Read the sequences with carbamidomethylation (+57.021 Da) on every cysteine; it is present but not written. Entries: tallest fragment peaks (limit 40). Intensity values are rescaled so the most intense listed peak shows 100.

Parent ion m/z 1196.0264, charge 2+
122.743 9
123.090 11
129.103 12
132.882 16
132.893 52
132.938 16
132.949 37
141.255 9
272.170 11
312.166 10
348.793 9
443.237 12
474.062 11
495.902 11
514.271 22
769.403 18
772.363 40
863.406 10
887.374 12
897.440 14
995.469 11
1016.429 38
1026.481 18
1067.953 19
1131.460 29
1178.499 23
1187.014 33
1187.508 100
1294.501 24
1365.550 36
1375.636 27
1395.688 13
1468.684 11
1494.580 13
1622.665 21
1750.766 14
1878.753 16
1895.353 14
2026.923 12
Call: KQQQQQQEAYDEDEEAGGGPR, firm, 99%
Elemental formula: C96H147N31O41 | Monoisotopic mass: 2390.0371 Da | Mass error: +0.5 ppm | Explained intensity: 63% | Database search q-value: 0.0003 | Protein match: Uncharacterized protein (Mp_5g00390, A0AAF6BDF6) | Location: 395-415 | Taxon: Marchantia polymorpha | Residues whose order the peaks leave open: K1-Q2, P20-R21
Assigned peaks: 272.170 is y2, 312.166 is y3-NH3, 443.237 is y5, 514.271 is y6, 769.403 is b6, 772.363 is y8, 887.374 is y9, 897.440 is b7, 1016.429 is y10, 1026.481 is b8, 1067.953 is y19++, 1131.460 is y11, 1187.014 is precursor-H2O++, 1187.508 is precursor-NH3++, 1294.501 is y12, 1365.550 is y13, 1375.636 is b11, 1494.580 is y14, 1622.665 is y15, 1878.753 is y17

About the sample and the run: The origin of the sample is Marchantia polymorpha. Experimental condition: run type: fraction series; material: thallus with rhizoids; pooled conditions: Tak-1, Tak-2, Mpfer-1, Mpmri-1; extract: strong cation exchange fractionation; fraction: SCX fraction 5. Protease used: trypsin. Recorded with HCD fragmentation (instrument: Q Exactive Plus).